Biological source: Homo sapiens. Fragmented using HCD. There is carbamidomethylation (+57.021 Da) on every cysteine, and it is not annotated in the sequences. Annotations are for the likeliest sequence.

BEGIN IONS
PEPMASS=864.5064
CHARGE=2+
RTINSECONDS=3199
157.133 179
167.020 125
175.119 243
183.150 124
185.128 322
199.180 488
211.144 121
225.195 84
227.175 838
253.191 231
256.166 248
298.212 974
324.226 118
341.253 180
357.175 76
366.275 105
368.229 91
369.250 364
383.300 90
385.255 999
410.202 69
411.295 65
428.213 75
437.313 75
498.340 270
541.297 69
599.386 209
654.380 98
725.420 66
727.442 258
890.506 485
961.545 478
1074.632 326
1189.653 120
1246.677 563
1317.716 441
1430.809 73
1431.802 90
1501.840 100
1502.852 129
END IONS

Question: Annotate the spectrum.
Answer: 175.119 y(1) +R; 385.255 y(3) +PL; 498.340 y(4) +L; 599.386 y(5) +T; 727.442 y(6) +Q; 890.506 y(7) +Y; 961.545 y(8) +A; 1074.632 y(9) +L; 1189.653 y(10) +D; 1246.677 y(11) +G; 1317.716 y(12) +A; 1430.809 y(13) +L; 1501.840 y(14) +A; 227.175 b(2) +IL; 298.212 b(3) +A; 411.295 b(4) +L; 654.380 b(7) +AGD; 368.229 y(3)-NH3; 199.180 a(2); 383.300 a(4); 157.133 internal-LA-CO; 183.150 internal-LP-CO; 185.128 internal-LA; 211.144 internal-LP; 256.166 internal-ALA; 324.226 internal-LPL; 357.175 internal-LAGD; 369.250 internal-LALA; 1431.802 y(13) iso1; 1502.852 y(14) iso1

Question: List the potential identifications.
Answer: ILALAGDLAYQTLPLR 99%

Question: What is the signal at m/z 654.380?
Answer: m/z 654.380 corresponds to b(7), i.e. the first 7 residues (ILALAGD), charge 1+.

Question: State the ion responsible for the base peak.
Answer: m/z 385.255 is identified as y(3), representing the last 3 residues (PLR), charge 1+.

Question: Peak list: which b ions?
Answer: b2, b3, b4 and b7.